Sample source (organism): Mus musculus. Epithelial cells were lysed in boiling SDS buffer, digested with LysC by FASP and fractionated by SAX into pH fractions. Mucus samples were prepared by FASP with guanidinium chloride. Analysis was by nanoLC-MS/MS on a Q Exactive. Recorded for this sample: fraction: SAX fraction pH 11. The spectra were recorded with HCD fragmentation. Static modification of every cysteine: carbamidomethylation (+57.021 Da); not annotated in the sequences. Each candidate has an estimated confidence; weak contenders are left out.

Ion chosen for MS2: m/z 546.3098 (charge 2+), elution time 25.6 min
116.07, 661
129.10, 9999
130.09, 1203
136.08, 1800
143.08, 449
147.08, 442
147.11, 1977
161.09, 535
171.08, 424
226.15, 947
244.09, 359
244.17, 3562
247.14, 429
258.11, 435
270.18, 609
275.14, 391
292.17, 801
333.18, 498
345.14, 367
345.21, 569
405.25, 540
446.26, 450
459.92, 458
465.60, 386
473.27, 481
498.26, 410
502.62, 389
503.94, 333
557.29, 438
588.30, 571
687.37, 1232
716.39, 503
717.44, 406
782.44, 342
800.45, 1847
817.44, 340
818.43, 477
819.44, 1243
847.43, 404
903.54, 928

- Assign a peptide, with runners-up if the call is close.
  #1 YKLVDQTPK, secure, 99%

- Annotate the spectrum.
  y1-H2O+: 129.10
y1-NH3+: 130.09
imm Y: 136.08
y1+: 147.11
y2-H2O+: 226.15
y2+: 244.17
b2-NH3+: 275.14
b2+: 292.17
internal DQT: 345.14
y3+: 345.21
b3+: 405.25
y4+: 473.27
y5+: 588.30
y6+: 687.37
y7-H2O+: 782.44
y7+: 800.45

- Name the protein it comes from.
  Cadherin-17 (Cdh17, Q9R100), residues 378 to 386.